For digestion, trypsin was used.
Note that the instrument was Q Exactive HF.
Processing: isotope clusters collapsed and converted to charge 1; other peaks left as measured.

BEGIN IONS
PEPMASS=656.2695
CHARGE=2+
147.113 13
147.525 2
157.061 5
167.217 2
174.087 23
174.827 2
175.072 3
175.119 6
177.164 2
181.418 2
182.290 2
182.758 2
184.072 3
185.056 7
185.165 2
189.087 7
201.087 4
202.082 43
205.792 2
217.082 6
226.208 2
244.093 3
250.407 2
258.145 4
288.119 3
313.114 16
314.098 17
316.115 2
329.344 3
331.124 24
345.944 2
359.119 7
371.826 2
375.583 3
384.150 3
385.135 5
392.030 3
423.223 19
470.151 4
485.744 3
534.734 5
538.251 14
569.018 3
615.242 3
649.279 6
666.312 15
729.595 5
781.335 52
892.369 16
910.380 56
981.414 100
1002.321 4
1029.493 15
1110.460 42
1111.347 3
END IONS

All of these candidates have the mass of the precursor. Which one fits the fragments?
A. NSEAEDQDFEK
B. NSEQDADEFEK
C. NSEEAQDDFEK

A
Matched b and y ions by option: 10 for A, 6 for B and 8 for C.

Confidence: very high, 99%
Peaks accounted for: 147.113 is y1 | 174.087 is a2 | 184.072 is b2-H2O | 185.056 is b2-NH3 | 189.087 is int. SE-CO | 201.087 is int. EA | 202.082 is b2 | 217.082 is int. SE | 244.093 is int. DQ | 258.145 is y2-H2O | 288.119 is int. SEA | 313.114 is b3-H2O | 314.098 is b3-NH3 | 316.115 is int. AED | 331.124 is b3 | 359.119 is int. DQD | 384.150 is b4-H2O | 385.135 is b4-NH3 | 423.223 is y3 | 538.251 is y4 | 649.279 is y5-NH3 | 666.312 is y5 | 781.335 is y6 | 892.369 is y7-H2O | 910.380 is y7 | 981.414 is y8 | 1110.460 is y9